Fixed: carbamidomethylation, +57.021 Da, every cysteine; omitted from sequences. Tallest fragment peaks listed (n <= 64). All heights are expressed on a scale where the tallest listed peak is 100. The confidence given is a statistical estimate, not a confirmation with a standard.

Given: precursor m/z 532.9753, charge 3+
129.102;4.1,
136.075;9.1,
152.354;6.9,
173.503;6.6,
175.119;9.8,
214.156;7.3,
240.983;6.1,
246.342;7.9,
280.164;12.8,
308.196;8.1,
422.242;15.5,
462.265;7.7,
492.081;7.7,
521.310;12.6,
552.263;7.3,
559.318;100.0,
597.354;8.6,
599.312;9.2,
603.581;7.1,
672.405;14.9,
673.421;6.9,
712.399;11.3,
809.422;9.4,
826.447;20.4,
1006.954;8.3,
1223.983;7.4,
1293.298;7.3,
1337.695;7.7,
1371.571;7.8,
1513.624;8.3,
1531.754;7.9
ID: QIYPPINVLPSLSR, high, 99%
Mods: none | Backbone bonds with an ion: 7 of 13 | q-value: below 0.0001 | From protein: V-type proton ATPase subunit B, brain isoform (Atp6v1b2, P62814) | Protein positions: 387-400 | Order not fixed by the main ion series: Q1-P5, S11-S13
Annotated peaks: 175.12 y1, 462.27 y4, 559.32 y5, 280.16 y5++, 672.41 y6, 599.31 b5, 712.40 b6, 826.45 b7, 809.42 b7-NH3, 214.16 a2, 308.20 internal PPI, 422.24 internal PPIN, 521.31 internal PPINV, 136.08 imm(Y)

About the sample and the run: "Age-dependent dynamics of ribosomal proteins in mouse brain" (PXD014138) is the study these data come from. The specimen is from Mus musculus. Recorded for this sample: strain: CD-1 IGS. The proteins underwent trypsin digestion. Instrument of acquisition: Orbitrap Fusion.